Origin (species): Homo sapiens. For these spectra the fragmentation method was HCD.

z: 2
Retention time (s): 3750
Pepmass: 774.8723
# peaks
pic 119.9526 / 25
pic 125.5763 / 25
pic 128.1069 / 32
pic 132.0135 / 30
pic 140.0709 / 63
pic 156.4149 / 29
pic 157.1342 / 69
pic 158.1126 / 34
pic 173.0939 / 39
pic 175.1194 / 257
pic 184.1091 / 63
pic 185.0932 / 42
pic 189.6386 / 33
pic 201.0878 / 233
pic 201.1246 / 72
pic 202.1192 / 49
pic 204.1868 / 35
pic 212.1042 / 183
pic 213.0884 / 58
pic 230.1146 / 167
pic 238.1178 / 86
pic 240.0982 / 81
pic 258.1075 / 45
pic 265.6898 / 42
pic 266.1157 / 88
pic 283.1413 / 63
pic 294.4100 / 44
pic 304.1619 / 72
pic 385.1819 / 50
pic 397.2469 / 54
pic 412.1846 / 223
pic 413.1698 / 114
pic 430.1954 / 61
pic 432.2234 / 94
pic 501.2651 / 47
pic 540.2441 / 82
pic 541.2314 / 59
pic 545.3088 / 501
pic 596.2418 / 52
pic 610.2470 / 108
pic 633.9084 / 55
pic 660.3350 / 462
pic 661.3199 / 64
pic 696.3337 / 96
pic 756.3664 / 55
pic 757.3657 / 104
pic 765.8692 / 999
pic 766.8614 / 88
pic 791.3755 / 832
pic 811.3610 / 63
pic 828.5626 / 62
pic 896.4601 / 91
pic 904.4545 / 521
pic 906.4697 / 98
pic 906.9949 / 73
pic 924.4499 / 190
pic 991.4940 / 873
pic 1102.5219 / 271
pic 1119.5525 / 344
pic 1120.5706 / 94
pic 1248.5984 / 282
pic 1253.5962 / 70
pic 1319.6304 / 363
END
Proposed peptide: QTAEQSLMDLQER - firm
Mods: none
Protein match: Stromal interaction molecule 2 (STIM2, Q9P246)
Position in protein: 256-268
Taxon: Homo sapiens
Measured neutral mass: 1547.730 Da
Fragment annotation: 765.8692 (prec-H2O 2+) | 991.4940 (y8) | 791.3755 (y6) | 904.4545 (y7) | 545.3088 (y4) | 660.3350 (y5) | 1319.6304 (y11) | 1119.5525 (y9) | 1248.5984 (y10) | 1102.5219 (y9-NH3) | 175.1194 (y1) | 201.0878 (int. AE) | 412.1846 (b4-H2O) | 212.1042 (b2-H2O) | 230.1146 (b2) | 413.1698 (b4-NH3) | 432.2234 (y3) | 540.2441 (b5-H2O) | 240.0982 (int. EQ-H2O) | 304.1619 (y2) | 201.1246 (int. SL) | 283.1413 (b3-H2O) | 430.1954 (b4) | 541.2314 (b5-NH3) | 213.0884 (b2-NH3) | 202.1192 (a2) | 258.1075 (int. EQ) | 173.0939 (int. TA)